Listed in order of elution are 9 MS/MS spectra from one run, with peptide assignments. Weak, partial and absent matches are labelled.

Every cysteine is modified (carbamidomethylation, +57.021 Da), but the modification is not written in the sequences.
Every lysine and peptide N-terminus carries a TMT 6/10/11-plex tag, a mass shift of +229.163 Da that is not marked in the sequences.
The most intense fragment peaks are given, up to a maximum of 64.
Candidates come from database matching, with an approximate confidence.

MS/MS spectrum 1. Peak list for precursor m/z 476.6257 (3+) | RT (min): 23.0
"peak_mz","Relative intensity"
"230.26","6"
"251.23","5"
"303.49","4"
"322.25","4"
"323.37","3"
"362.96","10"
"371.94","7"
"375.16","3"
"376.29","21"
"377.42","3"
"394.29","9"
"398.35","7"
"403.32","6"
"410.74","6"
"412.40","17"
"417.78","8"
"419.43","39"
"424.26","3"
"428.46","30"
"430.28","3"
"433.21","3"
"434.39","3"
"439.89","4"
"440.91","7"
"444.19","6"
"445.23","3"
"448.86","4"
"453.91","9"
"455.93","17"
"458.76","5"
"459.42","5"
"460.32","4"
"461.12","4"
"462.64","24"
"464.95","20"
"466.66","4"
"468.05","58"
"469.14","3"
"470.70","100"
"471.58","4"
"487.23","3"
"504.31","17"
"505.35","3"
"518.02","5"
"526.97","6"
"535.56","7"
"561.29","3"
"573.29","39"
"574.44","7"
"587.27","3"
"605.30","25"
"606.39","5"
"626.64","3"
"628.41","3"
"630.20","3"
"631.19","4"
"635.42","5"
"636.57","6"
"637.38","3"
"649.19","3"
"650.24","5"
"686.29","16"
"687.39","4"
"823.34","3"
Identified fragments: 376.29 = y1+ +K | 504.31 = y2+ +Q | 605.30 = y3+ +T | 428.46 = y5++ +LH | 444.19 = b2+ +LT | 573.29 = b3+ +E | 686.29 = b4+ +L | 823.34 = b5+ +H | 412.40 = b5++ | 462.64 = b6++ +T | 587.27 = y3-H2O+ | 419.43 = y5-H2O++ | 453.91 = b6-H2O++ | 470.70 = parent-H2O+++ | 377.42 = y1+ iso1 | 505.35 = y2+ iso1 | 574.44 = b3+ iso1 | 606.39 = y3+ iso1 | 687.39 = b4+ iso1
Best match: LTELHTQK
P(correct): 99%
Theoretical neutral mass: 1426.8550 Da; Mass error: +0.2 ppm; Backbone bonds with an ion: 6 of 7; Observed mass: 1426.855 Da; Residues whose order the peaks leave open: L1-T2

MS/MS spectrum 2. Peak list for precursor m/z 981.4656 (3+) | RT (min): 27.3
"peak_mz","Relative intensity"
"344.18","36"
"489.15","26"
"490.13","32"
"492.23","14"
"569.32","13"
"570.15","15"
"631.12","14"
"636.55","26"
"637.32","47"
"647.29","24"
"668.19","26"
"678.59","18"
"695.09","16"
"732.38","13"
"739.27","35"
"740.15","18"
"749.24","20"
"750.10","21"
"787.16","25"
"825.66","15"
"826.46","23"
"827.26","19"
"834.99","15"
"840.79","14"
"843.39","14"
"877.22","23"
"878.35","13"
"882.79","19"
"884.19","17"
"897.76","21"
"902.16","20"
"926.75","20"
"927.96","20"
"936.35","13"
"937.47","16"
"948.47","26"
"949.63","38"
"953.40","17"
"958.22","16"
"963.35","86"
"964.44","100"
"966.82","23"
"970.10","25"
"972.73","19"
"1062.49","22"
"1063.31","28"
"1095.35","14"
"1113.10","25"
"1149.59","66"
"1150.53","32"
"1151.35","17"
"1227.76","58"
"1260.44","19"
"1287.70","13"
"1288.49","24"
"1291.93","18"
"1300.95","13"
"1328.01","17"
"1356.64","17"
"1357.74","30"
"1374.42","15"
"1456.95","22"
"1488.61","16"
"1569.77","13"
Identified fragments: 490.13 = y4+ | 749.24 = y6+ +CV | 877.22 = y7+ +Q | 948.47 = y8+ +A | 1062.49 = y9+ +N | 1149.59 = y10+ +S | 834.99 = y22+++ | 344.18 = b1+ +N | 569.32 = b3+ +PQ | 668.19 = b4+ +V | 739.27 = b5+ +A | 826.46 = b6+ +S | 1356.64 = b10+ | 1569.77 = b12+ +VN | 897.76 = b14++ +SH | 1328.01 = b22++ | 740.15 = b5+ iso1 | 878.35 = y7+ iso1 | 1150.53 = y10+ iso1
Best match: NPQVASTWNEVNSHSNAQCVSNNR
P(correct): 99%
Theoretical neutral mass: 2941.3688 Da; Mass error: +2.1 ppm; Backbone bonds with an ion: 15 of 23; Observed mass: 2941.375 Da; Residues whose order the peaks leave open: T7-E10, V11-N12, S13-H14, C19-V20, S21-N22, N23-R24

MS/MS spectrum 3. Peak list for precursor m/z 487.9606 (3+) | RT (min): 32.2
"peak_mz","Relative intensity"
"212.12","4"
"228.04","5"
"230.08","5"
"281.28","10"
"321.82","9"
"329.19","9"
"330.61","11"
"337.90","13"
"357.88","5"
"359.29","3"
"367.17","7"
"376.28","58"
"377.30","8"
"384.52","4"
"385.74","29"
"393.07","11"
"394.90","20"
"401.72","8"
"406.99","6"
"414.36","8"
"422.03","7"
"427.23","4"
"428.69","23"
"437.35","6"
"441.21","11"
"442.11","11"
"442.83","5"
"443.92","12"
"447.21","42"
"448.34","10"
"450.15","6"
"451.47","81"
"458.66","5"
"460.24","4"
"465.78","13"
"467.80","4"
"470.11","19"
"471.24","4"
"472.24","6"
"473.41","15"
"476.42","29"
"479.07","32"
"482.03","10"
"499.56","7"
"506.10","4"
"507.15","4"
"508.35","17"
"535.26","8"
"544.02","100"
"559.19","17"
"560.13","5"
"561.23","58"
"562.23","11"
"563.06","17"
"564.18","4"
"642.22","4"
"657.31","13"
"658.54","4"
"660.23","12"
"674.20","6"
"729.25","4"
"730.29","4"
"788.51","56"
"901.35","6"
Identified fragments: 376.28 = y1+ +K | 447.21 = y2+ +A | 561.23 = y3+ +N | 281.28 = y3++ | 337.90 = y4++ +L | 401.72 = y5++ +Q | 559.19 = b3+ +DTL | 660.23 = b4+ +T | 330.61 = b4++ | 788.51 = b5+ +Q | 394.90 = b5++ | 901.35 = b6+ +L | 451.47 = b6++ | 508.35 = b7++ +N | 544.02 = b8++ +A | 657.31 = y4-NH3+ | 321.82 = b4-H2O++ | 385.74 = b5-H2O++ | 482.03 = parent-H2O+++ | 377.30 = y1+ iso1 | 448.34 = y2+ iso1 | 560.13 = b3+ iso1 | 562.23 = y3+ iso1
Best match: DTLTQLNAK
P(correct): 99%
Theoretical neutral mass: 1460.8604 Da; Mass error: -0.3 ppm; Backbone bonds with an ion: 6 of 8; Observed mass: 1460.860 Da; Residues whose order the peaks leave open: D1-L3

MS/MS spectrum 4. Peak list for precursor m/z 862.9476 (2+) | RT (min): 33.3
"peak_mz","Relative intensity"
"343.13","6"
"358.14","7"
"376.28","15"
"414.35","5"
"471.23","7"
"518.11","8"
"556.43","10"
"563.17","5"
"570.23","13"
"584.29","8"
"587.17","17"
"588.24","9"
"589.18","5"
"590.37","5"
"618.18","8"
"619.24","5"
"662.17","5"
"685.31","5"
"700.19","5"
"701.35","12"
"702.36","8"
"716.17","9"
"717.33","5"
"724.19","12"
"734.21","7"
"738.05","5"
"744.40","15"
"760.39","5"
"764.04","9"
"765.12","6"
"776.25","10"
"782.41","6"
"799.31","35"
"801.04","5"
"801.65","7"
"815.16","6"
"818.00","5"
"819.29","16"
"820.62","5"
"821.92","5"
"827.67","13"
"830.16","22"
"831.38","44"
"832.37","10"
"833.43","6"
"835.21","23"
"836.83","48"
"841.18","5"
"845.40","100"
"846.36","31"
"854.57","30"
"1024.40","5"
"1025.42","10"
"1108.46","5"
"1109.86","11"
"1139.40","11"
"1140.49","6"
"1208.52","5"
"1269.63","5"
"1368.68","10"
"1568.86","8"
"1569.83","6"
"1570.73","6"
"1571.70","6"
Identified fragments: 376.28 = y1+ +K | 587.17 = y3+ +PN | 701.35 = y4+ +N | 830.16 = y5+ +E | 1108.46 = y7+ +FM | 518.11 = b2+ +QC | 764.04 = b4+ +VF | 1024.40 = b6+ +ME | 570.23 = y3-NH3+ | 765.12 = b4+ iso1
Best match: QCVFMENPNK
P(correct): 90%
Theoretical neutral mass: 1723.8791 Da; Mass error: +0.9 ppm; Backbone bonds with an ion: 7 of 9; Observed mass: 1723.881 Da; Residues whose order the peaks leave open: Q1-C2, P8-N9

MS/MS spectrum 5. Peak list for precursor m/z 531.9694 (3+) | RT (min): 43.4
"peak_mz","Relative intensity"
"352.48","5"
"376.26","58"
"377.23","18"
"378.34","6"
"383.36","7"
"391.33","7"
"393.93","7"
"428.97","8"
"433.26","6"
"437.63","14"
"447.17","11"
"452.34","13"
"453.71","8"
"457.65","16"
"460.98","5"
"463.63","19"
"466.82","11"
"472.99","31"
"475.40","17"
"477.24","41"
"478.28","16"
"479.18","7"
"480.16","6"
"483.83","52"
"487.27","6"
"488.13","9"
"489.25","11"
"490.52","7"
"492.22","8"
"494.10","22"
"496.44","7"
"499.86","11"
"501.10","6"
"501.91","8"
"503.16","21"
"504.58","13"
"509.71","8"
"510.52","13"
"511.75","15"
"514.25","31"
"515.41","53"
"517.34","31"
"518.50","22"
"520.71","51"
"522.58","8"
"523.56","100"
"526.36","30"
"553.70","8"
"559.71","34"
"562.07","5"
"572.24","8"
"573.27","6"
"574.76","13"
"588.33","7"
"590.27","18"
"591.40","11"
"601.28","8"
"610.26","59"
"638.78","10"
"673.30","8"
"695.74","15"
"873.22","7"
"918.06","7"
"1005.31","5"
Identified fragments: 376.26 = y1+ +K | 477.24 = y2+ +T | 590.27 = y3+ +L | 562.07 = y8++ | 601.28 = b3+ +LEE | 393.93 = b5++ +AN | 873.22 = b6+ +S | 437.63 = b6++ | 503.16 = b7++ +M | 559.71 = b8++ +L | 610.26 = b9++ +T | 572.24 = y3-H2O+ | 377.23 = y1+ iso1 | 478.28 = y2+ iso1
Best match: LEEANSMLTK
P(correct): 99%
Theoretical neutral mass: 1592.8849 Da; Mass error: +0.9 ppm; Backbone bonds with an ion: 7 of 9; Observed mass: 1592.886 Da; Residues whose order the peaks leave open: L1-E2, A4-N5

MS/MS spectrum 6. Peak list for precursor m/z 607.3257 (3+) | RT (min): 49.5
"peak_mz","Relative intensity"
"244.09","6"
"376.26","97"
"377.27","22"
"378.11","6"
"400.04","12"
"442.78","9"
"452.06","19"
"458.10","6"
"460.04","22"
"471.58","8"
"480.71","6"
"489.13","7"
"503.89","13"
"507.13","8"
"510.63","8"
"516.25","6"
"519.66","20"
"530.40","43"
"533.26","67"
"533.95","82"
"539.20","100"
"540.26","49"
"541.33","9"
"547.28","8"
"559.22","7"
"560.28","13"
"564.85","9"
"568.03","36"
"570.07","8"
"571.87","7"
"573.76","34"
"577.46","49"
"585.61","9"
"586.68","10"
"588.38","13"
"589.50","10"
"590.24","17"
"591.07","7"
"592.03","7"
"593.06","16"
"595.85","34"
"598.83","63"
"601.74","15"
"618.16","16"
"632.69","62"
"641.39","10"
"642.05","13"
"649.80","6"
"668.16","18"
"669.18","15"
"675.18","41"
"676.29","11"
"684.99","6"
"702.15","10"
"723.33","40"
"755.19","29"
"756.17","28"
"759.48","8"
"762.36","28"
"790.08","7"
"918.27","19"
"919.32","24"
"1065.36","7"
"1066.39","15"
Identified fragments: 376.26 = y1+ +K | 539.20 = y2+ +Y | 668.16 = y3+ +E | 755.19 = y4+ +S | 452.06 = y5++ +F | 573.76 = y7++ +DQ | 400.04 = b2+ +AV | 547.28 = b3+ +F | 675.18 = b4+ +Q | 918.27 = b6+ +DQ | 460.04 = b6++ | 1065.36 = b7+ +F | 533.26 = b7++ | 641.39 = b9++ +SE | 723.33 = b10++ +Y | 377.27 = y1+ iso1 | 676.29 = b4+ iso1
Best match: AVFQDQFSEYK
P(correct): 99%
Theoretical neutral mass: 1818.9558 Da; Mass error: -0.3 ppm; Backbone bonds with an ion: 8 of 10; Observed mass: 1818.955 Da; Residues whose order the peaks leave open: A1-V2, D5-Q6

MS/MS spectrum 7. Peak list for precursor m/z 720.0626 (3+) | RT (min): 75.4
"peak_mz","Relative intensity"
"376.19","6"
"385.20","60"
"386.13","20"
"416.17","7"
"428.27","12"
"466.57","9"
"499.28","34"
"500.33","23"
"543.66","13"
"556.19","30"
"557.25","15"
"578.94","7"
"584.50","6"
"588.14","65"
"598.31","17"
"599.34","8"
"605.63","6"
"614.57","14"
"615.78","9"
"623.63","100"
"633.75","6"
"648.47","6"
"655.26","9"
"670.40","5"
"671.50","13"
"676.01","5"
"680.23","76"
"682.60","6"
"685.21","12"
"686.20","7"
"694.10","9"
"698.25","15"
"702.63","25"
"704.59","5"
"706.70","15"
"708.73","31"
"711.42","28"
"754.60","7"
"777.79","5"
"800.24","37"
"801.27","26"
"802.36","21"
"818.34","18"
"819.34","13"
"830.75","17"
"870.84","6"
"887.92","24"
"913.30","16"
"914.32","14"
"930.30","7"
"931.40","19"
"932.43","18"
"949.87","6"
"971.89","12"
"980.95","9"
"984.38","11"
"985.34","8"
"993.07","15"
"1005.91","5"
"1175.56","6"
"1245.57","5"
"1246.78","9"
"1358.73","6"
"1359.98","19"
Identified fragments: 385.20 = y3+ +PLR | 556.19 = y5+ +GN | 685.21 = y6+ +E | 800.24 = y7+ +D | 913.30 = y8+ +I | 984.38 = y9+ +A | 428.27 = b2+ +VV | 598.31 = b4+ +AV | 655.26 = b5+ +G | 818.34 = b6+ +Y | 931.40 = b7+ +I | 588.14 = b9++ +NE | 1245.57 = b10+ +A | 623.63 = b10++ | 1358.73 = b11+ +I | 680.23 = b11++ | 887.92 = b15++ | 578.94 = b9-H2O++ | 499.28 = b3+ or y4+ | 614.57 = y11++ or b10-H2O++ | 830.75 = y15++ or b14++ | 386.13 = y3+ iso1 | 599.34 = b4+ iso1 | 686.20 = y6+ iso1 | 985.34 = y9+ iso1
Best match: VVAVGYINEAIDEGNPLR
P(correct): 99%
Theoretical neutral mass: 2157.1633 Da; Mass error: +1.2 ppm; Backbone bonds with an ion: 11 of 17; Observed mass: 2157.166 Da; Residues whose order the peaks leave open: V1-V2, A3-V4, N8-E9, G14-N15, P16-R18

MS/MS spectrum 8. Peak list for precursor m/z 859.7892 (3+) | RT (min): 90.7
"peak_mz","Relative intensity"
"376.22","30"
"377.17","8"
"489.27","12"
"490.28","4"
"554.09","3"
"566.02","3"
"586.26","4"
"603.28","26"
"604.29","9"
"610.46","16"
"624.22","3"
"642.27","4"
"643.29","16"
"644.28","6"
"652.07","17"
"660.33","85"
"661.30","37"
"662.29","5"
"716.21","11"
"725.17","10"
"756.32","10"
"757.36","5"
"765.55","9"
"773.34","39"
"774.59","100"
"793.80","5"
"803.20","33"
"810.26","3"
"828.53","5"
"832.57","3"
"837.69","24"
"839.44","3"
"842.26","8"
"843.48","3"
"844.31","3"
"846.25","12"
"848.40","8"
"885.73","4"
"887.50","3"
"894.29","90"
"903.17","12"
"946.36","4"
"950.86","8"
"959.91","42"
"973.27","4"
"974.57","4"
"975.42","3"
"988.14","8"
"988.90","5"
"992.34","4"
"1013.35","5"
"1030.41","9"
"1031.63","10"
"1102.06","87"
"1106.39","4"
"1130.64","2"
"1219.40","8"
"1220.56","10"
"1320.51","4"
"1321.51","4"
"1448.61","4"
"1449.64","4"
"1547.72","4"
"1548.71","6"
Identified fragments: 376.22 = y1+ +K | 489.27 = y2+ +L | 603.28 = y3+ +N | 660.33 = y4+ +G | 773.34 = y5+ +L | 1030.41 = y8+ +GSI | 992.34 = b6+ | 1106.39 = b7+ +N | 1219.40 = b8+ +L | 610.46 = b8++ | 1320.51 = b9+ +T | 1448.61 = b10+ +Q | 725.17 = b10++ | 1547.72 = b11+ +V | 774.59 = b11++ | 803.20 = b12++ +G | 903.17 = b14++ +SI | 959.91 = b15++ +L | 586.26 = y3-NH3+ | 642.27 = y4-H2O+ | 643.29 = y4-NH3+ | 756.32 = y5-NH3+ | 765.55 = b11-H2O++ | 846.25 = b13++ or b5-NH3+ | 894.29 = b14-H2O++ or b14-NH3++ | 950.86 = b15-H2O++ or b15-NH3++ | 377.17 = y1+ iso1 | 490.28 = y2+ iso1 | 604.29 = y3+ iso1 | 644.28 = y4-NH3+ iso1 | 661.30 = y4+ iso1 | 757.36 = y5-NH3+ iso1 | 1321.51 = b9+ iso1 | 1449.64 = b10+ iso1
Best match: EDEMEENLTQVGSILGNLK
P(correct): 99%
Theoretical neutral mass: 2576.3409 Da; Mass error: +1.9 ppm; Backbone bonds with an ion: 12 of 18; Observed mass: 2576.346 Da; Residues whose order the peaks leave open: E1-E6, S13-I14

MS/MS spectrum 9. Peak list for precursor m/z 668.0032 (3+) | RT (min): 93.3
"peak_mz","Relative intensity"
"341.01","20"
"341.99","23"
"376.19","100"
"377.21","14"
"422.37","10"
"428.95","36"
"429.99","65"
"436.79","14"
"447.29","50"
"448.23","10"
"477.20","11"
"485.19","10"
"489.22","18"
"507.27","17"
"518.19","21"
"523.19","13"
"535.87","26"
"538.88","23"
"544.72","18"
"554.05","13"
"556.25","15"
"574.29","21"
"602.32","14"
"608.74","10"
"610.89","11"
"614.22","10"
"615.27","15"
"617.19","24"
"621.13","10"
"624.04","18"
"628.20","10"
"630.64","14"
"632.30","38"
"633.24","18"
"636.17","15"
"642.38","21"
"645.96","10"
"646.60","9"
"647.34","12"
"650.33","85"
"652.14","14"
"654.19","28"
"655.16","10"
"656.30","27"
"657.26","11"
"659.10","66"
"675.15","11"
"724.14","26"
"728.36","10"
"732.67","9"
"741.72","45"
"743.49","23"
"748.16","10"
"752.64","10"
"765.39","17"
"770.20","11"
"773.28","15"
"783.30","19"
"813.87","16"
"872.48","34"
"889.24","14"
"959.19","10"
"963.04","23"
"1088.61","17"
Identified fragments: 376.19 = y1+ +K | 507.27 = y2+ +M | 654.19 = y3+ +M(ox) | 783.30 = y4+ +E | 615.27 = y8++ | 872.48 = b6+ | 436.79 = b6++ | 1088.61 = b8+ +SE | 544.72 = b8++ | 813.87 = b12++ | 489.22 = y2-H2O+ | 429.99 = a2+ | 773.28 = b5+ or y11++ | 377.21 = y1+ iso1 | 655.16 = y3+ iso1
Best match: DLSDLVSEMEM(ox)MK
P(correct): 80%
Lower-ranked matches: DLSDLVSEMEMM(ox)K (prob. 15%)
Same sequence; the site is what is uncertain.
Observed mass: 2000.988 Da

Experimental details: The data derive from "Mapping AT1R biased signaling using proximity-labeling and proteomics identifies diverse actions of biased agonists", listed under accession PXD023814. Sample: Homo sapiens. Sample details: material: cells (streptavidin-enriched proximity-labeled proteins); genotype: doxycycline-inducible AT1R-APEX overexpression; extract: biotin-streptavidin enrichment; method: TMT multiplexed labeling, Orbitrap. Proteolysis was carried out with trypsin. Fragmentation: CID. Low-resolution MS/MS; allow 0.5 m/z on fragment masses.